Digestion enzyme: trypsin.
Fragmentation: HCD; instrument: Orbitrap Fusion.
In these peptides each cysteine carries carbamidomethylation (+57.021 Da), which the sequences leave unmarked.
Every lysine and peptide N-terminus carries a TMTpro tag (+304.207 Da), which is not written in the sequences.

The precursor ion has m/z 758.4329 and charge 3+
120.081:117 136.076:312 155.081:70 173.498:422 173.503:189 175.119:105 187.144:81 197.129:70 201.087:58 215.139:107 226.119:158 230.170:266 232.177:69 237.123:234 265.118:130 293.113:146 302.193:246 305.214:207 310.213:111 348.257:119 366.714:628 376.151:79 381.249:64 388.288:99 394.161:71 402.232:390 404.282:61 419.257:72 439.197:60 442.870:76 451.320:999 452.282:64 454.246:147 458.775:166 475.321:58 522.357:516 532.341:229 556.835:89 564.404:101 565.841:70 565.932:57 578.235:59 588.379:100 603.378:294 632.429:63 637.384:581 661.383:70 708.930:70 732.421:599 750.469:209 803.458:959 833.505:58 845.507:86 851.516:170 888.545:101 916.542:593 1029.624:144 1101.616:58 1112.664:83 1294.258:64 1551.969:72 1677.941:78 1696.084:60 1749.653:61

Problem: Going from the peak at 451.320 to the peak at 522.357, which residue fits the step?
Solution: They sit 71.037 apart, and that matches alanine (A) (residue mass 71.037).

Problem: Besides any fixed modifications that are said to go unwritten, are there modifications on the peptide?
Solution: None.

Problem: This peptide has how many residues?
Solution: Peptide length = 15 residues.

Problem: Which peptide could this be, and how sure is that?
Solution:
- NLAEALLTYETLDAK [0.99]

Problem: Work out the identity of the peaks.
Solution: {"y1": 451.320, "b5": 803.458, "b4": 732.421, "b6": 916.542, "y3": 637.384, "y2": 522.357, "imm Y": 136.076, "b3": 603.378, "internal TY-CO": 237.123, "b2": 532.341, "y4": 750.469, "intact tag": 305.214, "y5": 851.516, "internal YE": 293.113, "b7": 1029.624, "internal TY": 265.118, "internal LT": 215.139, "a6": 888.545, "b8-H2O": 1112.664, "internal LT-CO": 187.144, "internal TYE-H2O": 376.151, "b1": 419.257, "internal TYE": 394.161, "internal LT-H2O": 197.129, "internal AE": 201.087, "y5-H2O": 833.505}

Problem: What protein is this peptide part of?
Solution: ATP-dependent zinc metalloprotease YME1L1 (Yme1l1, Q925S8), residues 687 to 701.

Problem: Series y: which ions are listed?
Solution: y1, y2, y3, y4 and y5.

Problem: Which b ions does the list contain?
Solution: b1, b2, b3, b4, b5, b6 and b7.